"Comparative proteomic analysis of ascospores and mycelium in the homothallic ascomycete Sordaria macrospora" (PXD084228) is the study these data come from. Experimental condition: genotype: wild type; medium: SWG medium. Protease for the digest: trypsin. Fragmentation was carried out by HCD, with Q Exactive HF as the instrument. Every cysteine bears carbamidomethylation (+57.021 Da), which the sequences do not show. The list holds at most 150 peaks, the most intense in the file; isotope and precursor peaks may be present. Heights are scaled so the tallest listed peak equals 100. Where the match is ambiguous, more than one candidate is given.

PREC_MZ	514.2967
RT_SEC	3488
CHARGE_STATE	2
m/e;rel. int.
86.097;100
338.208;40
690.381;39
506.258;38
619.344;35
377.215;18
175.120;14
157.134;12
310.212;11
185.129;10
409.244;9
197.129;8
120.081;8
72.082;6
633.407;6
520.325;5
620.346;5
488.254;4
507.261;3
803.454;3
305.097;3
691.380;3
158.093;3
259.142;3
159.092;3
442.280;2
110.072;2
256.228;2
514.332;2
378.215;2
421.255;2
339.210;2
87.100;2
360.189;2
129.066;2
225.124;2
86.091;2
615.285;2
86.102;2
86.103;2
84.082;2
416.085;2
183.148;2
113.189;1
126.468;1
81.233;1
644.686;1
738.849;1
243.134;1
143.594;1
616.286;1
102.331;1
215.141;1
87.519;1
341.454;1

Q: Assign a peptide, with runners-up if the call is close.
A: [-17.0265]-QIIALETTR 99%

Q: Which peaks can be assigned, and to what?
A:
- 175.120: y1 +R
- 377.215: y3 +TT
- 506.258: y4 +E
- 619.344: y5 +L
- 690.381: y6 +A
- 803.454: y7 +I
- 225.124: b2 +[-17.0265]-QI
- 338.208: b3 +I
- 409.244: b4 +A
- 158.093: y1-NH3
- 259.142: y2-NH3
- 360.189: y3-NH3
- 488.254: y4-H2O
- 197.129: a2
- 310.212: a3
- 157.134: IA-CO internal
- 185.129: IA internal
- 215.141: LE-CO internal
- 243.134: LE internal
- 86.097: imm L/I
- 87.100: imm L/I 13C
- 339.210: b3 13C
- 378.215: y3 13C
- 507.261: y4 13C
- 620.346: y5 13C
- 691.380: y6 13C

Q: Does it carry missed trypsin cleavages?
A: No missed cleavages.

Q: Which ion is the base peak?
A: Ion imm L/I is the peak at m/z 86.097: the immonium ion of leucine or isoleucine.